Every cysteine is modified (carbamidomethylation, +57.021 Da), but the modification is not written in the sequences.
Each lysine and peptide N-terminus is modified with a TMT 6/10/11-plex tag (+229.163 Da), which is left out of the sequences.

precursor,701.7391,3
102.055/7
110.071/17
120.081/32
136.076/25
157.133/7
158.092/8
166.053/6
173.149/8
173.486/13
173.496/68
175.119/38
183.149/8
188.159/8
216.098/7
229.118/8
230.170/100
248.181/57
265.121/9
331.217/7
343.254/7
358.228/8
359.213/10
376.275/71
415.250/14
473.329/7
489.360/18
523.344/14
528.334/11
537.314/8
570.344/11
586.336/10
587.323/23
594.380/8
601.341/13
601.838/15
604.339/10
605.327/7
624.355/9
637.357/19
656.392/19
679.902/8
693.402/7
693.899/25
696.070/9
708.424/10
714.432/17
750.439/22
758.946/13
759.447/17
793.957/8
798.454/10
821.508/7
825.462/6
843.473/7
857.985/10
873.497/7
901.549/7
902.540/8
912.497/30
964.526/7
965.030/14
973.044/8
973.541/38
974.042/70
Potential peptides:
- Q[Deamidated]LDEKEALISQLTR, 80%
Measured neutral mass: 2102.195 Da
Identified fragments:
imm(E)	102.055
y1-NH3	158.092
y1	175.119
tag ion	230.170
a1	331.217
b1	359.213
b5++	537.314
y5-H2O	586.336
b3	587.323
b6++	601.838
y5	604.339
b7++	637.357
b8++	693.899
parent-NH3+++	696.070
b9++	750.439
y11++	758.946
y11++ 13C	759.447
b10++	793.957
b11++	857.985
y8	901.549

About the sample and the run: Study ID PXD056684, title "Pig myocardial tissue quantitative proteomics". The material is from Sus scrofa domesticus. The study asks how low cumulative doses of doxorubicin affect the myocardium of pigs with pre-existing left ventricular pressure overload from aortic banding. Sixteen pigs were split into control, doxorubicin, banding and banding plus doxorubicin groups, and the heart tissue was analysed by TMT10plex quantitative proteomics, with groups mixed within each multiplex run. The sample: strain: Large White; material: myocardial tissue. The peptides result from digestion with trypsin. The fragmentation method was HCD, and the measurements were made on Orbitrap Fusion.